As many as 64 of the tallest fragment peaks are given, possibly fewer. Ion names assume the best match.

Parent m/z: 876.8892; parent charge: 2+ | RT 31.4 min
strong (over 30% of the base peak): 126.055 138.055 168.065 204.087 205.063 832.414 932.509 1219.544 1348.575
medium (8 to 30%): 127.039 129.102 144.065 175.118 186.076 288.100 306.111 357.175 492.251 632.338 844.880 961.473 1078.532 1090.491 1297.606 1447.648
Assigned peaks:
175.118 y1+
632.338 y5+
832.414 y7+
1090.491 y9+
1219.544 y10+
1348.575 y11+
1447.648 y12+
205.063 b2+
306.111 b3+
288.100 b3-H2O+
844.880 precursor-CH4SO++
Leading candidate: M[Oxidation]GTVEEEEAEAEKER
Confidence in the match: 0.90
Mass error: +6.8 ppm | Matched intensity: 37% | Cleavages seen: 8 of 14 | From protein: Peptidase S1 domain-containing protein (DPMN_149688, A0A9D4FGA7) | Position in protein: 458-472 | Protein's organism: Dreissena polymorpha

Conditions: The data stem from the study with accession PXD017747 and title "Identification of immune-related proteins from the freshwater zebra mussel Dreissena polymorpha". Species sampled: Dreissena polymorpha. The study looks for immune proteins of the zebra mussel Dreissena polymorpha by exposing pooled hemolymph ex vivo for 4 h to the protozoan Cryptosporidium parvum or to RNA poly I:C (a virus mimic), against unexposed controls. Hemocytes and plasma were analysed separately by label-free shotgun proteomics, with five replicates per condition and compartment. Proteins were cut into peptides with trypsin. Instrument = Q Exactive HF.